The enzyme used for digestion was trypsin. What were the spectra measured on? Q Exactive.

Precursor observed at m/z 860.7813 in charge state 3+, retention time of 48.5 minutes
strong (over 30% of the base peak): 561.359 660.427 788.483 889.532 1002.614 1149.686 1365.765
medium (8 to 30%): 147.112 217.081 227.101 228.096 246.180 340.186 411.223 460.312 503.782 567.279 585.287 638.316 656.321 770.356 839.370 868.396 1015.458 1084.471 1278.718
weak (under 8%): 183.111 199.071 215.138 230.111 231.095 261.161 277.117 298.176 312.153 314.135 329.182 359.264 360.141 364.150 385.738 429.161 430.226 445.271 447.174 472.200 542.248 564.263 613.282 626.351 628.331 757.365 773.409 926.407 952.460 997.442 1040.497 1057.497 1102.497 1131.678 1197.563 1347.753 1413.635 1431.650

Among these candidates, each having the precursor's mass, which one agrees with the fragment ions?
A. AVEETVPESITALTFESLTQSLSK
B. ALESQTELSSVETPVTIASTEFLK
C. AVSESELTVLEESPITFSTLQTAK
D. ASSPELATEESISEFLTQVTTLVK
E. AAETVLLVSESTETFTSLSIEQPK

Answer: D
Counting the matched b and y ions gives 1 for A, 1 for B, 1 for C, 20 for D and 1 for E.

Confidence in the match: 0.99
Fragment ions: 147.112 (y1), 199.071 (int(ES-H2O)), 215.138 (int(LT)), 217.081 (int(ES)), 227.101 (int(PE)), 228.096 (b3-H2O), 230.111 (int(TQ)), 231.095 (int(TE)), 246.180 (y2), 261.161 (int(FL)), 277.117 (int(EF)), 314.135 (int(SPE)), 329.182 (int(TQV)), 340.186 (int(PEL)), 359.264 (y3), 360.141 (int(TEE)), 364.150 (int(SEF)), 385.738 (y7-H2O(2+)), 411.223 (int(PELA)), 430.226 (int(TQVT)), 445.271 (y8(2+)), 447.174 (int(TEES)), 460.312 (y4), 472.200 (b5), 561.359 (y5), 567.279 (b6-H2O), 585.287 (b6), 628.331 (a7), 638.316 (b7-H2O), 656.321 (b7), 660.427 (y6), 757.365 (b8), 788.483 (y7), 868.396 (b9-H2O), 889.532 (y8), 997.442 (b10-H2O), 1002.614 (y9), 1015.458 (b10), 1084.471 (b11-H2O), 1102.497 (b11), 1131.678 (y10-H2O), 1149.686 (y10), 1197.563 (b12-H2O), 1278.718 (y11), 1347.753 (y12-H2O), 1365.765 (y12), 1413.635 (b14-H2O), 1431.650 (b14)